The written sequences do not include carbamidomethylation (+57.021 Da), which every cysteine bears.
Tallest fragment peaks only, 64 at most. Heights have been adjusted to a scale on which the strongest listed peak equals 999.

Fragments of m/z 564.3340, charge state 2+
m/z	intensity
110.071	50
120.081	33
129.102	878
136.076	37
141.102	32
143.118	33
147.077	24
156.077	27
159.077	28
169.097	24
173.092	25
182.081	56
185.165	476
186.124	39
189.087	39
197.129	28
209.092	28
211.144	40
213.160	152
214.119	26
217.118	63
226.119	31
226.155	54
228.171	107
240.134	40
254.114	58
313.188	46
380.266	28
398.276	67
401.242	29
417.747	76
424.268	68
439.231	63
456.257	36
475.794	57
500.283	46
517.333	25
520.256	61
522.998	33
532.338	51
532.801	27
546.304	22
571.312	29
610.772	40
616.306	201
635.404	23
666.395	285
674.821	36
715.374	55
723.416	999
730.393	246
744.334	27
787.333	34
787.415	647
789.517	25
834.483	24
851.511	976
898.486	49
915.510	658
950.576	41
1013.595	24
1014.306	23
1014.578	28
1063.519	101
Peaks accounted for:
mz,ion
217.12,y(2) +PT
520.26,y(4) +RM(ox)
730.39,y(6) +PI
787.42,y(7) +G
915.51,y(8) +K
1014.58,y(9) +V
213.16,b(2) +IV
398.28,b(4) +KG
456.26,y(4)-64
666.40,y(6)-64
723.42,y(7)-64
851.51,y(8)-64
898.49,y(8)-17
950.58,y(9)-64
380.27,b(4)-18
185.17,a(2)
532.34,prec-64^2+
424.27,GPIR internal
Leading candidate: IVKGPIRM(ox)PT [99%]
Calculated monoisotopic mass: 1126.6533 Da; Precursor error: +0.2 ppm; Intensity explained: 64%; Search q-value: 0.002; Species: Caenorhabditis elegans; Residues the ladder does not order: P5-I6, R7-M8, P9-T10

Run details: The sample under study is from Caenorhabditis elegans. Experimental condition: strain: syp-4::ha(ie29); gfp::cosa-1(meIs8); genotype: HA-tagged SYP-4, GFP-tagged COSA-1; material: meiotic nuclei from germline; time: young adult (48 hours after L1); medium: peptone-enriched nematode growth medium with E. coli OP50; treatment: bait: anti-HA antibody (SYP-4::HA); extract: anti-HA immunoprecipitation, in-gel digestion. Protein cleavage by chymotrypsin.